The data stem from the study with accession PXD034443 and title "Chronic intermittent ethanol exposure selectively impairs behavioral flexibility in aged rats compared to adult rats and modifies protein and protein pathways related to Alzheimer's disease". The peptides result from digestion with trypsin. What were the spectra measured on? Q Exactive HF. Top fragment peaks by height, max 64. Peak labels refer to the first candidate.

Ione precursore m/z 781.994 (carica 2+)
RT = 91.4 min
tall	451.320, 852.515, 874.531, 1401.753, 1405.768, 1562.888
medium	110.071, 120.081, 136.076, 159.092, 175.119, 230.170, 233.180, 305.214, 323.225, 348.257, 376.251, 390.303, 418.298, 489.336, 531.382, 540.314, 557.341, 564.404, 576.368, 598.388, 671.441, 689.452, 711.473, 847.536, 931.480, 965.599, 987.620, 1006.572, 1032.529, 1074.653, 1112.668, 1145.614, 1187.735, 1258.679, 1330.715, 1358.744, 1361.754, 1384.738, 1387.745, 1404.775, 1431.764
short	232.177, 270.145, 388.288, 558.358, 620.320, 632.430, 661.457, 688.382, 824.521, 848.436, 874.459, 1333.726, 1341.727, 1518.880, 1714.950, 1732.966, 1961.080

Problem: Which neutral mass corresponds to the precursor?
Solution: By the relation M = (m/z − 1.00728) × 2, M is 1561.973 Da.

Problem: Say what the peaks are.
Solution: 120.081 [imm. F], 136.076 [imm. Y], 305.214 [intact tag], 348.257 [a1+], 376.251 [b1+], 451.320 [y1+], 489.336 [b2+], 558.358 [b3-H2O+], 576.368 [b3+], 598.388 [y2+], 661.457 [a4+], 671.441 [b4-H2O+], 689.452 [b4+], 711.473 [y3+], 824.521 [a5+], 852.515 [b5+], 874.531 [y4+], 965.599 [b6+], 987.620 [y5+], 1074.653 [y6+], 1112.668 [b7+], 1187.735 [y7+]

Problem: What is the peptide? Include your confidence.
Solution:
1. [TMTpro]-ALSLYLFK[TMTpro]: confident, 99%

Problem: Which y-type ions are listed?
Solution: y1, y2, y3, y4, y5, y6 and y7.